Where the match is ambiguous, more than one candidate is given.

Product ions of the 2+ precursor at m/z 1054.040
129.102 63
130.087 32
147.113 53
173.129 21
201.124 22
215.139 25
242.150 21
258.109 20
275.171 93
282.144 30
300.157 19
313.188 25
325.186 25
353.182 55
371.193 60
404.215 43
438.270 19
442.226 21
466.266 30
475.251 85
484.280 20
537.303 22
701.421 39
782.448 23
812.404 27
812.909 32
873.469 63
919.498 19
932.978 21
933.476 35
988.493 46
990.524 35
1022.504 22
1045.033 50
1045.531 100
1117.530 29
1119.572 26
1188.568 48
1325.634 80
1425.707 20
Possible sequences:
1. EIGAIAQVHAEN[+0.9840]GDLIAEGAK (prob. 0.99)
Modified residues: deamidation on N12
Monoisotopic mass: 2106.0593 Da
Backbone bonds with an ion: 14 of 20
Protein: Dihydropyrimidinase (DPYS, Q14117)
Residues: 184-204
Neutral mass: 2106.065 Da
Matched peaks:
y1-H2O	129.10
y1-NH3	130.09
y1	147.11
y2-NH3	201.12
a2	215.14
internal IGA	242.15
internal AEG	258.11
y3	275.17
b3-H2O	282.14
b3	300.16
internal IAQ	313.19
b4-H2O	353.18
b4	371.19
y4	404.22
b5-H2O	466.27
y5	475.25
b5	484.28
b6-H2O	537.30
y7	701.42
b8	782.45
y16++	812.40
y16++ isotope	812.91
y9	873.47
b9	919.50
y19++	932.98
y19++ isotope	933.48
y10	988.49
b10	990.52
precursor-H2O++	1045.03
precursor-NH3++	1045.53
y11	1117.53
b11	1119.57
y12	1188.57
y13	1325.63

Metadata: The sample analysed here came from Homo sapiens. Recorded for this sample: method: Q Exactive, LC-MS/MS. The proteins had been digested by trypsin. Fragmentation method: HCD.